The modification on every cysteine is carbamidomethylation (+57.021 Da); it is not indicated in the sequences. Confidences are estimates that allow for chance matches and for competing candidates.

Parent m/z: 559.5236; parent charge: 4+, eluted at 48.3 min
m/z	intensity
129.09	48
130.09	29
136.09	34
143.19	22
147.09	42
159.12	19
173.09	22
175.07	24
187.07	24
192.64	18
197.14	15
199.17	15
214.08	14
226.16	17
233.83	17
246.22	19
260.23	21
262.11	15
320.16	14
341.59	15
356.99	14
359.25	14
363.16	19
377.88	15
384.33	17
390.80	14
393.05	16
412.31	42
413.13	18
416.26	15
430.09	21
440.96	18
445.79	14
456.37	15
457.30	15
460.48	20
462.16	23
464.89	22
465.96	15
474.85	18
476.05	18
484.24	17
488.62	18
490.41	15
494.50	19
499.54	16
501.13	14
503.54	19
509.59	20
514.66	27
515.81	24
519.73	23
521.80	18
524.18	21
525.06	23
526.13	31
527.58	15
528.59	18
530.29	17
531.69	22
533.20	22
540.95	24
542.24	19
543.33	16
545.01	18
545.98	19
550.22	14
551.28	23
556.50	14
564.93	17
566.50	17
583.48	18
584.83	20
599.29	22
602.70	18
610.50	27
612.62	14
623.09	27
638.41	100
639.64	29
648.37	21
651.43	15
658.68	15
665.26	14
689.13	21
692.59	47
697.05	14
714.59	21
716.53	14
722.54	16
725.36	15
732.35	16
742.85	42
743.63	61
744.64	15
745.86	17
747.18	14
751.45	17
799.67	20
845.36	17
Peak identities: y1 at 147.09, y2 at 262.11, y3 at 363.16, y10++ at 599.29, y11++ at 692.59, y12++ at 742.85, b2 at 214.08, b4 at 412.31, b6 at 638.41, b7 at 751.45, y1-H2O at 129.09, imm W at 159.12
Peptide call: GRPTPEITWSREEGEFTDK (almost certain, 99%)
Mods: none
Molecular formula: C97H147N27O34
Precursor mass error: +2.2 ppm
Intensity explained: 20%
Backbone bonds with an ion: 9 of 18
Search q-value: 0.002
Protein match: Titin (TTN, Q8WZ42)
Order not shown by the fragments: G1-R2, P3-T4, P5-E6, S10-F16

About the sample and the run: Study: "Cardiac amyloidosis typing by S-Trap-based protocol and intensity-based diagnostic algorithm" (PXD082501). Sample species: Homo sapiens. The study proposes an S-Trap-based microproteomics workflow on laser-capture microdissected Congo-red-positive areas of endomyocardial biopsies, with an intensity-based scoring algorithm for amyloid typing. Mass spectrometry typing was compared with immunohistochemistry and clinical data in patients with cardiac amyloidosis and inconclusive immunohistochemistry or atypical phenotype. Congo-red-stained endomyocardial biopsy sections; amyloid-rich areas laser-capture microdissected; S-Trap trypsin digestion; label-free nanoLC-MS/MS on Orbitrap Fusion. Sample conditions: material: endomyocardial biopsy, amyloid-rich microdissected area; clinical group: cardiac amyloidosis; extract: S-Trap tryptic digest. Peptides were produced with trypsin as the protease. Fragmentation: HCD; instrument: Orbitrap Fusion. MS2 resolution: low (0.5 m/z tolerance).